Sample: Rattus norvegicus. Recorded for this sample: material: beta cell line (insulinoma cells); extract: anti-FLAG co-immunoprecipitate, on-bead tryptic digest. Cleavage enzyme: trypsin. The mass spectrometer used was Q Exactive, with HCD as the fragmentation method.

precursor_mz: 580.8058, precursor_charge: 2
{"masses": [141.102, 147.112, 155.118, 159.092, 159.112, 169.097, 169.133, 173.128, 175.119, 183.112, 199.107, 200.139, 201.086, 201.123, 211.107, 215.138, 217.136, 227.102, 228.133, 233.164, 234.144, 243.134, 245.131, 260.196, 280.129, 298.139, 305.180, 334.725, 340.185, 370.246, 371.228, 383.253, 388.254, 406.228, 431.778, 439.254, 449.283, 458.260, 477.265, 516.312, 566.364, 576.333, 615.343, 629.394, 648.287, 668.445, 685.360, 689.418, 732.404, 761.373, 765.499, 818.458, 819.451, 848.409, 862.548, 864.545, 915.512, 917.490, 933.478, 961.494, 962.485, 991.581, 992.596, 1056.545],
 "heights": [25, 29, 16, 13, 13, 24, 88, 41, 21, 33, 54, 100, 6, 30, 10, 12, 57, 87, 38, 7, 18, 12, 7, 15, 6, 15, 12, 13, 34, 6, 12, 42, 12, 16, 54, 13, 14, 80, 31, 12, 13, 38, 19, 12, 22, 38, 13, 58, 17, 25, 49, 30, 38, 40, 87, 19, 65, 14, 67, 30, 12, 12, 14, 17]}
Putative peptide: NLNSCLQQLK
Match confidence: 99%
Mods: none
Molecular formula: C48H85N15O16S
Calculated monoisotopic mass: 1159.6019 Da
Labelled peaks:
y1: 147.112
a2: 200.139
b2-NH3: 211.107
b2: 228.133
y2: 260.196
y3-H2O: 370.246
y3-NH3: 371.228
y3: 388.254
y4: 516.312
y5: 629.394
y6: 732.404
y8: 933.478